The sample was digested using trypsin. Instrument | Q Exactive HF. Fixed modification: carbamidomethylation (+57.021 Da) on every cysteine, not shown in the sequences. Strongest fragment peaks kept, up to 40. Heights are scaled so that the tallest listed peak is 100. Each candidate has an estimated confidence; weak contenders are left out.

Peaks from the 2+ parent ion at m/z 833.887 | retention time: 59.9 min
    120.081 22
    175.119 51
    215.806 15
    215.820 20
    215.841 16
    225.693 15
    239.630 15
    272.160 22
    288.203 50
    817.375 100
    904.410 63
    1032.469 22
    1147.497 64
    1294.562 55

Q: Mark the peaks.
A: 175.119 (y1), 817.375 (y7), 904.410 (y8), 1032.469 (y9), 1147.497 (y10), 1294.562 (y11), 272.160 (b3), 120.081 (Imm-F)

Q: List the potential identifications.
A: TGLTFDQSPTNNTDR - confident

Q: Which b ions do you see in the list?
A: b3.

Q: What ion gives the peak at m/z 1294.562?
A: The ion y11 accounts for m/z 1294.562: the last 11 residues (FDQSPTNNTDR), charge 1+.

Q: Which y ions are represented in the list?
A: y1, y7, y8, y9, y10 and y11.